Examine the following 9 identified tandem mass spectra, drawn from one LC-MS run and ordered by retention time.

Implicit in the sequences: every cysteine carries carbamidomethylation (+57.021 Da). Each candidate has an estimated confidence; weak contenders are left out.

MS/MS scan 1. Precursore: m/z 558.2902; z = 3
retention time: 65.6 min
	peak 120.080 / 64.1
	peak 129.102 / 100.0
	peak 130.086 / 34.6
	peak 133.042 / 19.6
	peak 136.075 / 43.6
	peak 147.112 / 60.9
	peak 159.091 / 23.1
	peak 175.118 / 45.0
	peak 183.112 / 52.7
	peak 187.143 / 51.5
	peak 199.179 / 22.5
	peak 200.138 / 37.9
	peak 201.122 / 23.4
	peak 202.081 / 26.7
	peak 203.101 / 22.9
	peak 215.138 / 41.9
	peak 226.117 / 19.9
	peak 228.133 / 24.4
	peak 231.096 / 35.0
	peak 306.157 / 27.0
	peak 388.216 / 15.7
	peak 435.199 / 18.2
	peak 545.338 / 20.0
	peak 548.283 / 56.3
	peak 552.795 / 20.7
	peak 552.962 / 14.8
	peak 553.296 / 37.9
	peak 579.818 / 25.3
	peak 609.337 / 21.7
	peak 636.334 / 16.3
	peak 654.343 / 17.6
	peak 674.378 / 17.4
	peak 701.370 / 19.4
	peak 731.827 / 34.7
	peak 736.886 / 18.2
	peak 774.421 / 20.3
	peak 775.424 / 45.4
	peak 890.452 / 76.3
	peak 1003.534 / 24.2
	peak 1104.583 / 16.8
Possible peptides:
1. QRLEEQNNILEMR (0.90)
Elemental formula: C68H117N23O24S
Calculated mass: 1671.8363 Da
Assigned peaks: 548.283 (y4); 175.118 (y1); 306.157 (y2); 435.199 (y3)

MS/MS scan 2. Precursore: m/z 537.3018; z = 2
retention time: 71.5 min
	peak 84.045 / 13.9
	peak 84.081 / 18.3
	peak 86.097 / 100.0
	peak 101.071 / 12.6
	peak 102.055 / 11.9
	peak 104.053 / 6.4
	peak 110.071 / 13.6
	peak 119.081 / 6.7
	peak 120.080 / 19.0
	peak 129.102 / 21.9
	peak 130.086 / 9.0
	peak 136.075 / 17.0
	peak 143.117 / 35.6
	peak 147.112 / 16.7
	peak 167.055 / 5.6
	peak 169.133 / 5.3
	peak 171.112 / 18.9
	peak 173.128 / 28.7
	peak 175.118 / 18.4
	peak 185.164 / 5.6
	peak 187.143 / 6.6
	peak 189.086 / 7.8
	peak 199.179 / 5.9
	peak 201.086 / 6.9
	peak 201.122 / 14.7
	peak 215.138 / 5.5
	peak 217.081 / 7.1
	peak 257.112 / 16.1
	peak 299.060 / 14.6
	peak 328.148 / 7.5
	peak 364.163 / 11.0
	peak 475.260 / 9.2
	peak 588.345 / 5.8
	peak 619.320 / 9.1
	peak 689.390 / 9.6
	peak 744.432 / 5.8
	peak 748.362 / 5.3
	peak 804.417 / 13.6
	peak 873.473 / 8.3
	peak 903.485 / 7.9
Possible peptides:
1. GIVDTLTAQR (0.90)
Elemental formula: C45H80N14O16
Calculated mass: 1072.5877 Da
Assigned peaks: 86.097 (immonium L/I); 143.117 (a2); 171.112 (b2); 175.118 (y1); 84.045 (immonium Q-NH3); 804.417 (y7); 101.071 (immonium Q); 689.390 (y6); 475.260 (y4); 903.485 (y8); 588.345 (y5)

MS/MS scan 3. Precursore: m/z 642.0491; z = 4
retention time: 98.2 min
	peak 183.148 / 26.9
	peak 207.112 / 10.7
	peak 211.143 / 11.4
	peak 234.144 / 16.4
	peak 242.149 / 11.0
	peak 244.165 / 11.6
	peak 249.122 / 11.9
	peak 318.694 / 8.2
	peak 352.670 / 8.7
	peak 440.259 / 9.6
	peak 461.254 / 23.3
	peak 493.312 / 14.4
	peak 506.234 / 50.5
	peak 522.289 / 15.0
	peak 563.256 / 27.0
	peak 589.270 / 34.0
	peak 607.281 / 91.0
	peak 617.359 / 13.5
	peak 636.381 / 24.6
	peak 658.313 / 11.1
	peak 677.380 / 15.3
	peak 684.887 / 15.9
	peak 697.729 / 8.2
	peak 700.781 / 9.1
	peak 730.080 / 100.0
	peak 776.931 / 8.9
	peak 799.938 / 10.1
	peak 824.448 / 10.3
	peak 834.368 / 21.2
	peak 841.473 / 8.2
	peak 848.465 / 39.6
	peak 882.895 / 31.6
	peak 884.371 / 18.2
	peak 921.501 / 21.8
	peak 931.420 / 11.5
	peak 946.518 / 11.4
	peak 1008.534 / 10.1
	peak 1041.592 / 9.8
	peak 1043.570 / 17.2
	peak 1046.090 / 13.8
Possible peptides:
1. RSFDTPPPPMDEGHDFYQTISK (0.90)
Elemental formula: C114H165N29O37S
Calculated mass: 2564.1642 Da
Assigned peaks: 607.281 (b5); 506.234 (b4); 589.270 (b5-H2O); 882.895 (y15++); 834.368 (y14++); 234.144 (y2); 931.420 (y16++); 352.670 (b6++)
Likely co-fragmented peptide: GSDHSASLEPSELTELVR (3+), giving 617.359 (y5); 884.371 (b9); 946.518 (y8); 1043.570 (y9)

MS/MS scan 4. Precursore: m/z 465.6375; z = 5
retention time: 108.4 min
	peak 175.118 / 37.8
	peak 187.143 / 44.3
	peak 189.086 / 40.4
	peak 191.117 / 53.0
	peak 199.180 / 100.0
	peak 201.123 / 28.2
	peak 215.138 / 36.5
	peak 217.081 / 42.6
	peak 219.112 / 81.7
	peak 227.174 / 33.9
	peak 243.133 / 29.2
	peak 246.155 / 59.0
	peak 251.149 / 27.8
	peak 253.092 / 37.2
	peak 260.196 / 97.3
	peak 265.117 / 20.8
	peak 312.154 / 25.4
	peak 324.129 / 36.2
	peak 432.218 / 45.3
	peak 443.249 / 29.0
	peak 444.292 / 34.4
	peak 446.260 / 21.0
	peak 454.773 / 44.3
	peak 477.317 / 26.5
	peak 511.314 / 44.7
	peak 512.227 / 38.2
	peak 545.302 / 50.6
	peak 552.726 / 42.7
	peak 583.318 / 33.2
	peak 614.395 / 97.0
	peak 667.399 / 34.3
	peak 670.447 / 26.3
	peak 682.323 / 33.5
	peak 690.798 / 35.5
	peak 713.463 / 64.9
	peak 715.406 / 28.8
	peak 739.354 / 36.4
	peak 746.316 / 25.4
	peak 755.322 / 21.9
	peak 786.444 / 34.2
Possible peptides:
1. LLDTLEYIHDHEYVHADIK (0.90)
Elemental formula: C106H158N26O33
Calculated mass: 2323.1485 Da
Assigned peaks: 199.180 (a2); 260.196 (y2); 324.129 (int(HAD)); 227.174 (b2); 682.323 (y11++); 583.318 (y5); 443.249 (b4); 446.260 (y4)

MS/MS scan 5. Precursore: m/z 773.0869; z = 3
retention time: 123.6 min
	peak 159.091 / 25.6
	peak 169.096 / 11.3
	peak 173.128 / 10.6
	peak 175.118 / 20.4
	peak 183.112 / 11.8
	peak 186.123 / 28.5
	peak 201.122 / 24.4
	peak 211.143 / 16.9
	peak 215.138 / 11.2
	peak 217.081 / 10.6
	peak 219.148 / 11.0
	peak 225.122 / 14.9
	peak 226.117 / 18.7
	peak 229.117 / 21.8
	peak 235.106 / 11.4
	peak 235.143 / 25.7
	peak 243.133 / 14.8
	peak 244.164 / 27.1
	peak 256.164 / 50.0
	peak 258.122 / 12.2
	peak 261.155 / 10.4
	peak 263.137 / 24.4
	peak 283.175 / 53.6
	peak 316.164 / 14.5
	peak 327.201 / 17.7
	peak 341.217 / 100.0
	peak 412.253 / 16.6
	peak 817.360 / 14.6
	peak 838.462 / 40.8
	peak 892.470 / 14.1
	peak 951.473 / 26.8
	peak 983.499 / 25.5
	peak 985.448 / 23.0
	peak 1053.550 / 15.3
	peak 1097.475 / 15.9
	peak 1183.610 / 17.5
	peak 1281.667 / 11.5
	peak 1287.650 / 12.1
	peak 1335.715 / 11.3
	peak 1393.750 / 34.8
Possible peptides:
1. AAIAWEPGKPLSIEDVEVAPPK (0.90)
Elemental formula: C107H169N25O32
Calculated mass: 2316.2365 Da
Assigned peaks: 341.217 (y3); 283.175 (int(PGK)); 256.164 (b3); 838.462 (y16++); 1393.750 (y13); 186.123 (int(GK)); 244.164 (y2); 159.091 (immonium W); 983.499 (y9); 201.122 (int(LS)); 229.117 (int(VE)); 327.201 (b4); 1183.610 (y11); 211.143 (int(PL)); 412.253 (y4); 225.122 (int(IE-H2O)); 243.133 (int(IE)); 258.122 (int(AW)); 183.112 (int(LS-H2O)); 169.096 (int(AP)); 215.138 (int(IE-CO)); 173.128 (int(LS-CO))

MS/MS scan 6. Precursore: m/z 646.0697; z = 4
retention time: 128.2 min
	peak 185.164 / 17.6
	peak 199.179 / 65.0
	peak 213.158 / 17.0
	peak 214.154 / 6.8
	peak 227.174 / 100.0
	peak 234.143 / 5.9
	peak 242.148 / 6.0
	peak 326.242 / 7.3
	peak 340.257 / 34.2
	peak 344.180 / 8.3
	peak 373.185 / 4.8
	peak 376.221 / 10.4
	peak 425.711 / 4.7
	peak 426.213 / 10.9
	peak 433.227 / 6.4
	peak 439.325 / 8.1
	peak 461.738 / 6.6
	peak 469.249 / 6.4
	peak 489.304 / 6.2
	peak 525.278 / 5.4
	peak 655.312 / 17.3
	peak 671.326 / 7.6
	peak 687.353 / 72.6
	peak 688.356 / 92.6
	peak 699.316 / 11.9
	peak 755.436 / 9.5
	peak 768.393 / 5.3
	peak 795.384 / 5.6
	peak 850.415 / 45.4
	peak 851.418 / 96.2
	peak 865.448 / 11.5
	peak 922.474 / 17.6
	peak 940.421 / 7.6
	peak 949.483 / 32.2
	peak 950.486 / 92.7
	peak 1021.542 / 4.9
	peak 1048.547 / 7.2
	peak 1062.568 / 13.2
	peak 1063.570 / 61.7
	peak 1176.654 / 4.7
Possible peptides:
1. YNGQHVPGSPFQFTVGPLGEGGAHK (0.90)
Elemental formula: C117H169N33O34
Calculated mass: 2580.2510 Da
Assigned peaks: 922.474 (y10); 655.312 (y7); 699.316 (b6); 865.448 (y9); 671.326 (a6); 940.421 (b9); 461.738 (y10++); 469.249 (y5); 433.227 (y9++); 768.393 (y8); 1021.542 (y11)
Likely co-fragmented peptide: LLIVYPWTQR (2+), giving 227.174 (b2); 340.257 (b3); 439.325 (b4); 687.353 (y5); 850.415 (y6); 949.483 (y7); 1062.568 (y8)

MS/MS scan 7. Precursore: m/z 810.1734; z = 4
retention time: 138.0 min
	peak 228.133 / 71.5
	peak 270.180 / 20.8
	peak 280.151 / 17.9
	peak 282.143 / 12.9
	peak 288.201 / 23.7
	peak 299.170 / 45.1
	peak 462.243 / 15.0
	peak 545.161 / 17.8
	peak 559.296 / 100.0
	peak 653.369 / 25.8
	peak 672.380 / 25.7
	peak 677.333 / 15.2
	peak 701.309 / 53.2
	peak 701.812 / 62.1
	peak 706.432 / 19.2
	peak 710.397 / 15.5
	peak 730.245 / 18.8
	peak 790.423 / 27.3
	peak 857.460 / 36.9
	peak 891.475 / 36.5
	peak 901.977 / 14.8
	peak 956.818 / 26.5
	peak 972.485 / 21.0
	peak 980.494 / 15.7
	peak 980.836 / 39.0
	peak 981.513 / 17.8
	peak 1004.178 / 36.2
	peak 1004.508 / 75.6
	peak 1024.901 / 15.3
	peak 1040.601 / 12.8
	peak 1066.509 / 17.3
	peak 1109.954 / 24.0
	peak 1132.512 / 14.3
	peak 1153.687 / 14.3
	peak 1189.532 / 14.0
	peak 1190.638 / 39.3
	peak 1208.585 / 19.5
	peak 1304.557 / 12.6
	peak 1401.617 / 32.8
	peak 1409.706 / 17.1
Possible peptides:
1. NLAAPIRPSEEGAEPTTEAIWLTHHVELR (0.90)
Elemental formula: C143H225N41O45
Calculated mass: 3236.6578 Da
Assigned peaks: 1004.508 (y27+++ iso1); 228.133 (b2); 299.170 (b3); 1190.638 (y9); 980.836 (y26+++ iso1); 891.475 (y7); 1004.178 (y27+++); 790.423 (y6); 956.818 (y25+++); 653.369 (y5); 288.201 (y2); 980.494 (y26+++); 901.977 (y15++); 282.143 (b3-NH3)

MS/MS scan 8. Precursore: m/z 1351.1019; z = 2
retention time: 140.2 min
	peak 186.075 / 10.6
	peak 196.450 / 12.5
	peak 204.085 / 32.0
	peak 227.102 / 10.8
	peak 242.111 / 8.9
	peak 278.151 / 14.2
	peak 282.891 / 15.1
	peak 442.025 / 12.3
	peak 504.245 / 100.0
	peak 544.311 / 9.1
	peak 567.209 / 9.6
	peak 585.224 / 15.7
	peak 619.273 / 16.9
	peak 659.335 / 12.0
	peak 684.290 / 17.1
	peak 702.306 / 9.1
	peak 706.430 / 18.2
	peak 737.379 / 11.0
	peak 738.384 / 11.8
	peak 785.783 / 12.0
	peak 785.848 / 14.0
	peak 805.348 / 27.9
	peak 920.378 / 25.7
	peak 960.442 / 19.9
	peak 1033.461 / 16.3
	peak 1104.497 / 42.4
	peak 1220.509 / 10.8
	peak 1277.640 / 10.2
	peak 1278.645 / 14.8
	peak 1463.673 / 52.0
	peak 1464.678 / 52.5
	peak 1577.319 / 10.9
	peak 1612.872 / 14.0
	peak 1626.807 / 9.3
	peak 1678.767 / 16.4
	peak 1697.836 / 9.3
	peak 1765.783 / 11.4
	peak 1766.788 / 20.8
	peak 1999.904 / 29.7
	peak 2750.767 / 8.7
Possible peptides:
1. GSGEGGSAVSFSSQPYVAIDWDPEMK (0.90)
Elemental formula: C118H173N29O42S
Calculated mass: 2700.2014 Da
Assigned peaks: 504.245 (y4); 1464.678 (y12 iso1); 1463.673 (y12); 1104.497 (y9); 1999.904 (y17); 805.348 (y6); 920.378 (y7); 1766.788 (y15 iso1); 684.290 (b9-H2O); 619.273 (y5); 1678.767 (y14); 1033.461 (y8); 585.224 (b8-H2O); 278.151 (y2); 659.335 (int(PYVAID)); 1765.783 (y15); 227.102 (int(PE)); 1220.509 (b14-H2O); 702.306 (b9); 544.311 (int(PYVAI))

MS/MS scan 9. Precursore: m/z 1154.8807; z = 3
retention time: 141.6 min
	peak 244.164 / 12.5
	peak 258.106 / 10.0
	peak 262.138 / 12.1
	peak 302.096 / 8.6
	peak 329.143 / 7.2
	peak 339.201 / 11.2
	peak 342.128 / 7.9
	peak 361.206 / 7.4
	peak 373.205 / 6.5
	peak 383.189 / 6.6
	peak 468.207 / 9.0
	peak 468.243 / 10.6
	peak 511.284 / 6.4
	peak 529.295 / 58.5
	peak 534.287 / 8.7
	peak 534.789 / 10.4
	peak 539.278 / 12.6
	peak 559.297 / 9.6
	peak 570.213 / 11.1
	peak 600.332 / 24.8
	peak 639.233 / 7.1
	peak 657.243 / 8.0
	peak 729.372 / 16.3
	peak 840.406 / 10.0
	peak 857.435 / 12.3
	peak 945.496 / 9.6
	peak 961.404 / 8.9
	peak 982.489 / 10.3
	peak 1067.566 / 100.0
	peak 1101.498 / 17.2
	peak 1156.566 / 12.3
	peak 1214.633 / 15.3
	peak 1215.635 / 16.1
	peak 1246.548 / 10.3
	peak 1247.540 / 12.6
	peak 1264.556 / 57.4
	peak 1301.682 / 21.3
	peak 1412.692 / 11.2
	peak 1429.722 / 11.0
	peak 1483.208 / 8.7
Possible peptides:
1. EGDLAMISHFYPEDNNSLQSFPIQEAPAVDK (0.90)
Elemental formula: C153H228N38O52S
Calculated mass: 3461.6086 Da
Assigned peaks: 1067.566 (y10); 529.295 (y5); 1264.556 (b11); 600.332 (y6); 1101.498 (b10); 729.372 (y7); 1215.635 (y11 iso1); 1214.633 (y11); 539.278 (int(PIQEA)); 857.435 (y8); 262.138 (y2); 1412.692 (y13-NH3); 339.201 (int(PIQ)); 570.213 (int(PEDNN)); 1429.722 (y13); 468.243 (int(PIQE)); 534.789 (y10++ iso1); 1246.548 (b11-H2O); 258.106 (int(QE)); 840.406 (y8-NH3); 468.207 (b5-H2O); 534.287 (y10++); 302.096 (b3); 657.243 (int(PEDNNS)); 342.128 (int(PED)); 361.206 (y3); 329.143 (int(QEA)); 383.189 (int(PAVD)); 511.284 (y5-H2O)

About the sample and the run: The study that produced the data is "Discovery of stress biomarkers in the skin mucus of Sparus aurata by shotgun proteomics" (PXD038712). The sample comes from Sparus aurata. The sample: material: skin mucus; treatment: hypoxia. Protein cleavage by trypsin. Which instrument? Q Exactive.